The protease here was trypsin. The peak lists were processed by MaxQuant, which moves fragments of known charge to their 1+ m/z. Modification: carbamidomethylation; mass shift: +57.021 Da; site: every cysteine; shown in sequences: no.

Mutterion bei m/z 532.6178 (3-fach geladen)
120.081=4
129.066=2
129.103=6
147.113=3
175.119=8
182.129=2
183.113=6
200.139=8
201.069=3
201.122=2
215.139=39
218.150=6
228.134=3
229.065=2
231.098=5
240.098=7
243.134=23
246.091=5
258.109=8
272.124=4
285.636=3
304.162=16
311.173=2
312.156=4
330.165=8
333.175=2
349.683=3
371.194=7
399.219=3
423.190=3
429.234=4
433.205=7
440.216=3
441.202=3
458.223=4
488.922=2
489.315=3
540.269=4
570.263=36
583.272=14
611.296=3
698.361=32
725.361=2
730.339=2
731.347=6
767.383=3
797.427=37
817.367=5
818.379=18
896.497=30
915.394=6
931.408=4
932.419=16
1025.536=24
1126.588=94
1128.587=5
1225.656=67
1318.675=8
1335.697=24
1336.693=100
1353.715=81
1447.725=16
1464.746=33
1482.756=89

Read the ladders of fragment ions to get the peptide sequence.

The precursor appears at m/z 532.6178 with charge 3+; its neutral mass is 1594.832 Da.

y series, read from the C-terminus, starting from water plus a proton (19.018):
y1 175.119: +156.101 = R
y2 304.162: +129.043 = E
y3 433.205: +129.043 = E
y4 570.263: +137.058 = H
y5 698.361: +128.098 = K
y6 797.427: +99.066 = V
y7 896.497: +99.070 = V
y8 1025.536: +129.039 = E
y9 1126.588: +101.052 = T
y10 1225.656: +99.068 = V
y11 1353.715: +128.059 = Q
y12 1482.756: +129.041 = E
Difference between MH+ and the last y ion: 113.08 = L/I

b ladder, starting at 1.007 for a proton, read from the N-terminus:
b2 243.134: +242.127 = maybe E + L/I, or K + N; order not shown
b3 371.194: +128.060 = Q

IEQVTEVVKHEER matches; calculated mass 1594.831 Da. The mass differences alone cannot distinguish L from I.

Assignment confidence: 99%
Explained peaks: 175.119 is y1 | 304.162 is y2 | 433.205 is y3 | 570.263 is y4 | 285.636 is y4^2 | 698.361 is y5 | 349.683 is y5^2 | 797.427 is y6 | 399.219 is y6^2 | 896.497 is y7 | 1025.536 is y8 | 1126.588 is y9 | 1225.656 is y10 | 1353.715 is y11 | 1482.756 is y12 | 243.134 is b2 | 371.194 is b3 | 1335.697 is y11-H2O | 1336.693 is y11-NH3 | 1464.746 is y12-H2O | 215.139 is a2 | 183.113 is internal-VT-H2O | 200.139 is internal-QV-CO | 201.122 is internal-VT | 228.134 is internal-QV | 231.098 is internal-TE | 240.098 is internal-EQ-H2O | 258.109 is internal-EQ | 312.156 is internal-VTE-H2O | 330.165 is internal-VTE | 429.234 is internal-VTEV | 458.223 is internal-EQVT